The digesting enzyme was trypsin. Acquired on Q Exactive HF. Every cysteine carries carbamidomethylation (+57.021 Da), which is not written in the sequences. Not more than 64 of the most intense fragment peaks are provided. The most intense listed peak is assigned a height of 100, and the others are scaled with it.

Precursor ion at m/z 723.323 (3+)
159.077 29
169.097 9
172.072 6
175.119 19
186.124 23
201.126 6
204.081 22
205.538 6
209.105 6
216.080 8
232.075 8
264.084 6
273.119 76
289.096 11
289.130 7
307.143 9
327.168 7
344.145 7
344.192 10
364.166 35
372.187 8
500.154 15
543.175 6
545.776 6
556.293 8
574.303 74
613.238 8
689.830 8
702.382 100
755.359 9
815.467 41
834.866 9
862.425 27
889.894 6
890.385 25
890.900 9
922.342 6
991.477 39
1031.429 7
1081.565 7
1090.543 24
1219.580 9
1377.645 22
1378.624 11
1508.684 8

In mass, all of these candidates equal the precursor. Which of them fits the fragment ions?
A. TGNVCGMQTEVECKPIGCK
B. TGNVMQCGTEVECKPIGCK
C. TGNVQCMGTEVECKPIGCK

Option C. The matched b and y ions number 11 for A, 12 for B and 14 for C.

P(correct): 99%
Fragment ions: 159.077 = b2, 172.072 = int(GN), 273.119 = b3, 289.096 = int(QC), 307.143 = y2, 344.192 = a4, 364.166 = y3, 372.187 = b4, 545.776 = y9^2, 574.303 = y5, 834.866 = y14^2, 862.425 = y7, 889.894 = y15-H2O^2, 890.385 = y15-NH3^2, 991.477 = y8, 1090.543 = y9, 1219.580 = y10, 1377.645 = y12, 1508.684 = y13